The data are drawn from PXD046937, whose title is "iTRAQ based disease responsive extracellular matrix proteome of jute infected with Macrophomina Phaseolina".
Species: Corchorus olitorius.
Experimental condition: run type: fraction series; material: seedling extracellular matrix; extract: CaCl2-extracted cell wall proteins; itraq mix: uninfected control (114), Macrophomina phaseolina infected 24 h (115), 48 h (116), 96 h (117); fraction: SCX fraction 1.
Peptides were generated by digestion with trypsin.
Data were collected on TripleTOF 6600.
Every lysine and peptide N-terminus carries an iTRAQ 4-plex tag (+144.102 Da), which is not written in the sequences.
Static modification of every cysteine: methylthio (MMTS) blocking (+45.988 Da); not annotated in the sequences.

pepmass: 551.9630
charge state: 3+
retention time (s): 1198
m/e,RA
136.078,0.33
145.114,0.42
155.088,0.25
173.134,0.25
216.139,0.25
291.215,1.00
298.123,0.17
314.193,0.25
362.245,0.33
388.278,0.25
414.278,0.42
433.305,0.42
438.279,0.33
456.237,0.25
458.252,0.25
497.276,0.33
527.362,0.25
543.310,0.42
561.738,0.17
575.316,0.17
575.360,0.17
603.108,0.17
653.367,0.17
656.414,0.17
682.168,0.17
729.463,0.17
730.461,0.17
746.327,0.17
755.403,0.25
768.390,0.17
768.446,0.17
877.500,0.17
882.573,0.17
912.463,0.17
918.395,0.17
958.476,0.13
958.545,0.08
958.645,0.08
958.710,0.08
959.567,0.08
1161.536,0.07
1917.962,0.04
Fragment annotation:
291.215 → y1 +K
438.279 → y2 +F
456.237 → y7^2
414.278 → b3 +GVL
527.362 → b4 +L
656.414 → b5 +E
958.545 → b9
Best match: GVLLESGSAEEFK, probability 0.90
Formula: C68[13C]6H120N16[15N]2O24 | Calculated mass: 1652.8865 Da | Precursor error: -11.7 ppm | Backbone bonds with an ion: 7 of 12 | Residues whose order the peaks leave open: G1-L3, G7-A9